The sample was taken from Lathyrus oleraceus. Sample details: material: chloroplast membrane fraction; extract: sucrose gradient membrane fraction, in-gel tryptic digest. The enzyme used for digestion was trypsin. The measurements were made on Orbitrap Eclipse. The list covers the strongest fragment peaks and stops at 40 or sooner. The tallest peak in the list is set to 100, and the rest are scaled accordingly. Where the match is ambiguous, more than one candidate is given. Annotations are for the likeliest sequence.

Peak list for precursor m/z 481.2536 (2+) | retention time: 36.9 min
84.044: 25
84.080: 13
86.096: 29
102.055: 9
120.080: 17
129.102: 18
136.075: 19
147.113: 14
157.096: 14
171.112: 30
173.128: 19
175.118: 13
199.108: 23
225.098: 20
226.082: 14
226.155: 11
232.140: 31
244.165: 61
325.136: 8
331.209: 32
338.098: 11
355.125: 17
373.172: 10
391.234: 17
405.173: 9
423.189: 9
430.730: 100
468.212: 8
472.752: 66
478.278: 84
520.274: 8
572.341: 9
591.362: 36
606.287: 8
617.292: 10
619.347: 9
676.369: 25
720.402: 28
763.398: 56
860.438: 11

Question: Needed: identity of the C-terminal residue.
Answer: It is lysine (K).

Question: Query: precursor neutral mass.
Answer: Multiplying (m/z − 1.00728) by 2 gives a neutral mass of 960.493 Da.

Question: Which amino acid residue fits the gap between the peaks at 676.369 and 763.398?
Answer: Spacing 87.029 -> serine (S), residue mass 87.032.

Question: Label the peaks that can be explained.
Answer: y1 +K at 147.113, y2 +P at 244.165, y3 +F at 391.234, y4 +E at 520.274, y5 +V at 619.347, y6 +G at 676.369, y7 +S at 763.398, y8++ +P at 430.730, b2 +TP at 199.108, y1-H2O at 129.102, y2-H2O at 226.155, a2 at 171.112, internal SGVE at 373.172, internal PSGVEF at 617.292, immonium E-H2O at 84.044, immonium K-NH3 at 84.080, immonium E at 102.055, immonium F at 120.080

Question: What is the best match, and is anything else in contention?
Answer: TPSGVEFPK, very strong, 99%
Looks chimeric with: QNELFVGR (2+, m/z 481.76): y1 at 175.118, y2 at 232.140, y3 at 331.209, y4 at 478.278, y5 at 591.362, y6 at 720.402